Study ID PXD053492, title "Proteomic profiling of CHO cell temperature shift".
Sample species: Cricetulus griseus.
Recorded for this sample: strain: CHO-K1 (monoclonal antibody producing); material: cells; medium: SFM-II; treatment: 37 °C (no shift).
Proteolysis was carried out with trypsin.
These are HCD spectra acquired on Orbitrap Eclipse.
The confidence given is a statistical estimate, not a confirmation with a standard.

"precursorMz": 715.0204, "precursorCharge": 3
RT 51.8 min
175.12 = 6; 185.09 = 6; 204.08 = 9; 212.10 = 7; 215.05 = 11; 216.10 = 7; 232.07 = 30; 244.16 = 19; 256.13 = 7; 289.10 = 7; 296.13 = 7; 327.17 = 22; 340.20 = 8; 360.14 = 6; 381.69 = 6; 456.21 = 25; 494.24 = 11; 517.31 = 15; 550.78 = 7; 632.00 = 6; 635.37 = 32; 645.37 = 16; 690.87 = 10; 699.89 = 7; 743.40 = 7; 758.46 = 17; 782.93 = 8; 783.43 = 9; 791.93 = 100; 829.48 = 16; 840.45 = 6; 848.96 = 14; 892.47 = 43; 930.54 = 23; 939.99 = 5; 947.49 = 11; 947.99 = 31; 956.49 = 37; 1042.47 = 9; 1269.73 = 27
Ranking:
* AC[Carbamidomethyl]QSNPSEPNKTALQSALAR - near certain
Mods: carbamidomethylation on C2 | Formula: C87H147N29O32S | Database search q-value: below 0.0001 | Order taken from the database: A1-C2, P9-K11, S16-A19
Peak assignments: 175.12 -> y1 +R; 517.31 -> y5; 645.37 -> y6 +Q; 758.46 -> y7 +L; 829.48 -> y8 +A; 930.54 -> y9 +T; 1269.73 -> y12 +PNK; 635.37 -> y12++; 699.89 -> y13++ +E; 743.40 -> y14++ +S; 791.93 -> y15++ +P; 848.96 -> y16++ +N; 892.47 -> y17++ +S; 956.49 -> y18++ +Q; 232.07 -> b2 +AC[Carbamidomethyl]; 360.14 -> b3 +Q; 690.87 -> y13-H2O++; 782.93 -> y15-H2O++; 783.43 -> y15-NH3++; 840.45 -> y16-NH3++; 947.49 -> y18-H2O++; 947.99 -> y18-NH3++; 204.08 -> a2; 185.09 -> int(PS); 212.10 -> int(NP); 216.10 -> int(QS); 289.10 -> int(C[Carbamidomethyl]Q); 340.20 -> int(PNK)